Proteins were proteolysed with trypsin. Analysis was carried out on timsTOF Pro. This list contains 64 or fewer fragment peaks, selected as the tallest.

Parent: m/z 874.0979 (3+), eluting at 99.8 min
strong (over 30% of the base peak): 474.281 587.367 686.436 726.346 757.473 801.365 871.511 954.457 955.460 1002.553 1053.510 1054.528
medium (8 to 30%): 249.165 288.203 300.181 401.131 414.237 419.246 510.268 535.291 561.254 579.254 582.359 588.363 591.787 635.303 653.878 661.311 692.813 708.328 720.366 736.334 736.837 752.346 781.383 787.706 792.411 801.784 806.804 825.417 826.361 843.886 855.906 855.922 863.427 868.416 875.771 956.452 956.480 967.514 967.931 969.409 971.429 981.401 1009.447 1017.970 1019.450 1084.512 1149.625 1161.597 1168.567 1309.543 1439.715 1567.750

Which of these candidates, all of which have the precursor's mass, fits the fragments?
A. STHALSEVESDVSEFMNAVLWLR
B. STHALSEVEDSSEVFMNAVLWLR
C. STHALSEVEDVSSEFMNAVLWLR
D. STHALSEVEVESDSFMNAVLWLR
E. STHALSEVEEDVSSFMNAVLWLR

D

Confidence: 99%
Fragment assignments:
| m/z | ion |
|---|---|
| 288.203 | y2 |
| 474.281 | y3 |
| 510.268 | b5 |
| 587.367 | y4 |
| 591.787 | b11++ |
| 635.303 | b12++ |
| 686.436 | y5 |
| 692.813 | b13++ |
| 708.328 | b7-H2O |
| 726.346 | b7 |
| 736.334 | b14++ |
| 757.473 | y6 |
| 825.417 | b8 |
| 868.416 | parent-NH3+++ |
| 871.511 | y7 |
| 954.457 | b9 |
| 955.460 | b9 isotope |
| 967.931 | b18++ |
| 1002.553 | y8 |
| 1053.510 | b10 |
| 1149.625 | y9 |
| 1567.750 | y13 |